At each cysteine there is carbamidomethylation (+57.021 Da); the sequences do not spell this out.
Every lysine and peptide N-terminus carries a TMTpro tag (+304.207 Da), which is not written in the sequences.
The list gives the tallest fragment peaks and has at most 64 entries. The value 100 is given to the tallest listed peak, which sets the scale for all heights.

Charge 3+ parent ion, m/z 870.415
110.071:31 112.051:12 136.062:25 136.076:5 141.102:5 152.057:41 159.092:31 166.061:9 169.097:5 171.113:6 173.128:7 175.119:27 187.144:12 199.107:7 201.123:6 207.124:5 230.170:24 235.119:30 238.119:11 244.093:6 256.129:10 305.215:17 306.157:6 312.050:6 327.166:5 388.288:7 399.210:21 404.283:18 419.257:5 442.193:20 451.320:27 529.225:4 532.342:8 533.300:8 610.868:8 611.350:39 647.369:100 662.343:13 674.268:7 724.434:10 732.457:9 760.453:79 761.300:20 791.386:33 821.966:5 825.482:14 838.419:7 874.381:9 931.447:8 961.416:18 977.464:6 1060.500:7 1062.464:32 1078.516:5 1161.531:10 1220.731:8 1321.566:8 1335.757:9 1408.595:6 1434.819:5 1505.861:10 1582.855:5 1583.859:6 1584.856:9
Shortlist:
1. VQDIPTGADSCVTSLSCDSHR 0.99
Elemental formula: C99[13C]7H174N30[15N]2O40S2; Explained intensity: 52%; Protein's organism: Homo sapiens; Neutral mass: 2608.223 Da; Order not fixed by the main ion series: P5-D9, C17-D18, S19-H20
Peak assignments:
110.071	immonium H
171.113	int. PT-CO
173.128	int. VT-CO
175.119	y1+
199.107	int. PT
201.123	int. VT
238.119	int. PTG-H2O
244.093	int. QD
256.129	int. PTG
305.215	tag ion
327.166	int. PTGA
399.210	y3+
404.283	b1+
442.193	int. PTGAD
529.225	int. PTGADS
532.342	b2+
647.369	b3+
674.268	y5+
732.457	a4+
760.453	b4+
761.300	y6+
874.381	y7+
961.416	y8+
1062.464	y9+
1161.531	y10+
1321.566	y11+
1408.595	y12+
Likely interfering peptide: NNEEWTVDSCTECHCQNSVTICK [z=4] - y1+ 451.320, b2+ 533.300, y2+ 611.350, b3+ 662.343, y3+ 724.434, b4+ 791.386, y4+ 825.482, b5+ 977.464, b6+ 1078.516

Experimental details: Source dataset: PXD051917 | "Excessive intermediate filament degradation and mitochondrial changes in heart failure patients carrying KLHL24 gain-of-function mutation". The sample material stems from Homo sapiens. Digestion protease: trypsin. Precursors were fragmented using HCD; instrument: Orbitrap Exploris 480.